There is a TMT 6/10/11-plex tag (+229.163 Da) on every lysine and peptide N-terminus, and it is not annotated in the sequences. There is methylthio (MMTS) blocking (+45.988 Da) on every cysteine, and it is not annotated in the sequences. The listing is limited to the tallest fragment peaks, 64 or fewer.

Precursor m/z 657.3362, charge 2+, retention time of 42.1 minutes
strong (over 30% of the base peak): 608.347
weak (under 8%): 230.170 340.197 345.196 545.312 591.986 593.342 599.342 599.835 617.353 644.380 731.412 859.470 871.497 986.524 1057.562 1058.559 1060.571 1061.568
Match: DSLVSQLS[Phospho]R (very strong, 99%)
Precursor mass error: -0.9 ppm
Intensity explained: 81%
Bonds covered: 5 of 8
Precursor neutral mass: 1312.658 Da
What each peak is:
- whole tag, 230.170
- b1, 345.196
- b3, 545.312
- parent-H3PO4^2, 608.347
- b4, 644.380
- b5, 731.412
- b6, 859.470
- y8-H3PO4, 871.497

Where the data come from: Organism of origin: Mus musculus. Conditions of this sample: strain: C57BL/6J; material: quadriceps muscle; extract: TiO2 phosphopeptide enrichment (acetyl-lysine flow-through); sex: female; mixed groups: young, aged, aged + Corylin, pooled reference. Proteins were digested with trypsin. MS/MS acquired on Orbitrap Fusion Lumos.